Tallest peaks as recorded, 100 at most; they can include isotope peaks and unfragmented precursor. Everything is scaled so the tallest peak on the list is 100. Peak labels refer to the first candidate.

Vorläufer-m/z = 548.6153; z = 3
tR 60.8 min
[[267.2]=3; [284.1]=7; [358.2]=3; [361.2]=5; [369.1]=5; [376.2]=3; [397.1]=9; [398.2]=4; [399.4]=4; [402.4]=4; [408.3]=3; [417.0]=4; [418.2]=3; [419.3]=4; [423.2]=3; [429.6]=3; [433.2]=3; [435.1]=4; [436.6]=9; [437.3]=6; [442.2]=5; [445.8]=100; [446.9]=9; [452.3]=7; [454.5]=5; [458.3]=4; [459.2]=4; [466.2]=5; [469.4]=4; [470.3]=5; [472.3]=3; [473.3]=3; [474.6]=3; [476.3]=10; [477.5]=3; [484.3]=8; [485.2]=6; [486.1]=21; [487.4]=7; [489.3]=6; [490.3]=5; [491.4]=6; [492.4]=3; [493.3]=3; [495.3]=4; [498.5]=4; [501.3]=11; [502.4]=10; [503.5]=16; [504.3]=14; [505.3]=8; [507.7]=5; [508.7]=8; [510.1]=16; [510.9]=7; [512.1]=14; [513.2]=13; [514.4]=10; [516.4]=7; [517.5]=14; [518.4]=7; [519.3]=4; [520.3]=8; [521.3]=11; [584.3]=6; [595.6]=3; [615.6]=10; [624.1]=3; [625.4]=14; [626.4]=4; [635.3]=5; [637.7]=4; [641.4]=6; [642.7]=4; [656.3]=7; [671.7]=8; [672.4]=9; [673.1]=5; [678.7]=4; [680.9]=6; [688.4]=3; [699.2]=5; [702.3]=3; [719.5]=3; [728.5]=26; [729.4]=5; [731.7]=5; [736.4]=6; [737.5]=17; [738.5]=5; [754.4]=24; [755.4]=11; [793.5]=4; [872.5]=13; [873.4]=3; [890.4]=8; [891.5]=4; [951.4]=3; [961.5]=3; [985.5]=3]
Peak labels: 445.8 (y8^2) | 728.5 (y13-H2O^2) | 754.4 (b7) | 486.1 (y4-H2O) | 737.5 (y13^2) | 510.1 (y9^2) | 512.1 (b5) | 625.4 (b6) | 755.4 (b7 isotope) | 501.3 (y9-H2O^2) | 397.1 (b4 or y7^2) | 284.1 (b3) | 635.3 (y5) | 626.4 (b6 isotope)
Top hit: AVLIDLEPGTMDS(fo)VR
Conf.: about even
Also possible: AVLIDLEPGT(fo)MDSVR, less likely
The site of the modification is ambiguous.
Precursor neutral mass: 1642.824 Da

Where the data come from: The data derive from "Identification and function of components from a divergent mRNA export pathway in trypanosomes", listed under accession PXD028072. Organism(s): Trypanosoma cruzi Dm28c. Conditions of this sample: strain: Dm28c; treatment: pull-down bait TcSub2. Protease: trypsin. The spectra were recorded on LTQ Orbitrap XL ETD. Fragment tolerance: 0.5 m/z.